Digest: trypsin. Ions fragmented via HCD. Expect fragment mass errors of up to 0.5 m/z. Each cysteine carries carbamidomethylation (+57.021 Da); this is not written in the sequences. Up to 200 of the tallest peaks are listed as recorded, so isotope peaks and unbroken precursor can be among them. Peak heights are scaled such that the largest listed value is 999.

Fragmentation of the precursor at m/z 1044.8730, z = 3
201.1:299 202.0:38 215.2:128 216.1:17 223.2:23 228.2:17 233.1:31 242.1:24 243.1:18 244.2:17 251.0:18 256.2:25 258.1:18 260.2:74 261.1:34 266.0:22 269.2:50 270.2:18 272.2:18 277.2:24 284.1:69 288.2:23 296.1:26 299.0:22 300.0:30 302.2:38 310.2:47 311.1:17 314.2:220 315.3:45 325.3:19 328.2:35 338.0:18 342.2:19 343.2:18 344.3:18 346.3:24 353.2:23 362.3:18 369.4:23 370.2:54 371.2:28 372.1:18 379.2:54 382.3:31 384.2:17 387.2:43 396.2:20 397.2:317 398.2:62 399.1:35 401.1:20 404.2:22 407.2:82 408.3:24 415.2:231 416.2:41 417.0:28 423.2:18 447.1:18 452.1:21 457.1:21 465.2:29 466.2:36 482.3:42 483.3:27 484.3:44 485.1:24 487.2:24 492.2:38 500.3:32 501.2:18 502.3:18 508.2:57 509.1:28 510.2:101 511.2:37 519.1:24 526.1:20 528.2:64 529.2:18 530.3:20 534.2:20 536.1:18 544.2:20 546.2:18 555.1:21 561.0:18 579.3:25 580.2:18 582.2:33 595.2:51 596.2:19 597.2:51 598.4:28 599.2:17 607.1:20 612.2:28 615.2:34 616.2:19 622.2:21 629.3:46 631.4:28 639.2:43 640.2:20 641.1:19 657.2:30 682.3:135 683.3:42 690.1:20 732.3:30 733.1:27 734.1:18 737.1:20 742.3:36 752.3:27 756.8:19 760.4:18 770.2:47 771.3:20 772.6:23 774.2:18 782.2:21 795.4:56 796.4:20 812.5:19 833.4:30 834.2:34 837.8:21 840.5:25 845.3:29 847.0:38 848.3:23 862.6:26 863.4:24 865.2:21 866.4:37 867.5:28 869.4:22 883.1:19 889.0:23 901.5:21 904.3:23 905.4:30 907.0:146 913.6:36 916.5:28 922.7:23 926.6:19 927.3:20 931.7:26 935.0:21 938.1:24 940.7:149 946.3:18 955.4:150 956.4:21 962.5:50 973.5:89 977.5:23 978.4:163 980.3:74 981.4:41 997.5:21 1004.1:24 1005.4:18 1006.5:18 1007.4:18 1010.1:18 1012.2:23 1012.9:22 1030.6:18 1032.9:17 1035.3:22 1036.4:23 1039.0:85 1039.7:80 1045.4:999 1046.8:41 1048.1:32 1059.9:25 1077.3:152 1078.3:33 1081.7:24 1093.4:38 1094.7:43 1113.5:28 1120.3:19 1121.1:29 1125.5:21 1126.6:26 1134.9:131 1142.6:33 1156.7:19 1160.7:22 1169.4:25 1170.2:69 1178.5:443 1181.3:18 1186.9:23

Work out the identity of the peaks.
- b2, 201.1
- y2, 260.2
- b3, 314.2
- b4-H2O, 397.2
- b4-H2O iso1, 398.2
- y3, 407.2
- y3 iso1, 408.3
- b4, 415.2
- b4 iso1, 416.2
- y4, 508.2
- b5-H2O, 510.2
- b5-H2O iso1, 511.2
- b5, 528.2
- b5 iso1, 529.2
- y5, 595.2
- y5 iso1, 596.2
- b6, 615.2
- y6, 682.3
- y6 iso1, 683.3
- y7, 795.4
- y7 iso1, 796.4
- b23+++, 847.0
- y8, 866.4
- y24+++, 907.0
- y25+++, 940.7
- y17++, 955.4
- y26+++, 978.4
- precursor-H2O+++, 1039.0
- y19++ or b19++, 1077.3
- y10, 1093.4
- y20++, 1134.9
- y21++, 1178.5

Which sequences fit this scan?
* SLLTLSYSDEDKDRTESVLNAISSTFLK 99%

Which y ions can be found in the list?
y2, y3, y4, y5, y6, y7, y8, y10, y17, y20, y21, y24, y25 and y26.

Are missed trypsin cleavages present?
Missed after K12 and R14; count 2.

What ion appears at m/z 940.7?
You are looking at y25+++ at m/z 940.7, which corresponds to the last 25 residues (TLSYSDEDKDRTESVLNAISSTFLK), charge 3+.